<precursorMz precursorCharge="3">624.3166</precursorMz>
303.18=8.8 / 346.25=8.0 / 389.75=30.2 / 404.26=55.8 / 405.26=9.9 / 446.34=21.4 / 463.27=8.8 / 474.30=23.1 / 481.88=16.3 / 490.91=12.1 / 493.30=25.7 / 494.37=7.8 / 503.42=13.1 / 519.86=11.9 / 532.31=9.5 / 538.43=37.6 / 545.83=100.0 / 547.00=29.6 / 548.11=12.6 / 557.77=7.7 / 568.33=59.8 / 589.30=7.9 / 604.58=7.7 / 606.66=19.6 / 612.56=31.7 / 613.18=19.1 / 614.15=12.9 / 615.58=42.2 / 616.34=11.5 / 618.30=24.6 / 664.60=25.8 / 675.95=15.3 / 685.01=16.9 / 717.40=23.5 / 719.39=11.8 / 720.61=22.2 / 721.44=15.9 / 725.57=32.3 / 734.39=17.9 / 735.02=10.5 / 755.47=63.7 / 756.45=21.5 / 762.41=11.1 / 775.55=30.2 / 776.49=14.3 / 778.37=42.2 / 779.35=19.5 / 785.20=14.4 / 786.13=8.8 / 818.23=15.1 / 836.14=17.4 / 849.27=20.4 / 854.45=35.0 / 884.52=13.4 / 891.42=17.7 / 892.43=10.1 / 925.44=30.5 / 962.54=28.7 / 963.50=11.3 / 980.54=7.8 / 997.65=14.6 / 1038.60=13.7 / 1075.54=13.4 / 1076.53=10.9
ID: EATEISHVLLC(cam)N(deam)VTQR, 99%
Modifications: carbamidomethylation on C11 and deamidation on N12
Formula: C78H131N23O28S
Monoisotopic mass: 1869.9255 Da
Organism: Homo sapiens
What each peak is:
| m/z | ion |
|---|---|
| 303.18 | y2 |
| 389.75 | y6(2+) |
| 404.26 | y3 |
| 405.26 | y3 13C |
| 446.34 | y7(2+) |
| 481.88 | b9-18(2+) |
| 490.91 | b9(2+) |
| 503.42 | y4 |
| 538.43 | b10-18(2+) |
| 557.77 | y14(3+) |
| 618.30 | y5 |
| 664.60 | y11(2+) |
| 675.95 | b12-18(2+) |
| 685.01 | b12(2+) |
| 725.57 | b13-18(2+) |
| 734.39 | b13(2+) |
| 778.37 | y6 |
| 779.35 | y6 13C |
| 785.20 | b14(2+) or y13(2+) |
| 836.14 | y14(2+) |
| 849.27 | b15(2+) |
| 891.42 | y7 |
| 892.43 | y7 13C |
| 980.54 | b9 |

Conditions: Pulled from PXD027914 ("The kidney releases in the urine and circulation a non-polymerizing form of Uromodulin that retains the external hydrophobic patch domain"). Organism: Homo sapiens. Conditions of this sample: method: Orbitrap Fusion Lumos, trypsin digest, CID. Enzymatic digestion was performed using trypsin. Tandem mass spectra were obtained by CID. Low-resolution MS/MS; allow 0.5 m/z on fragment masses.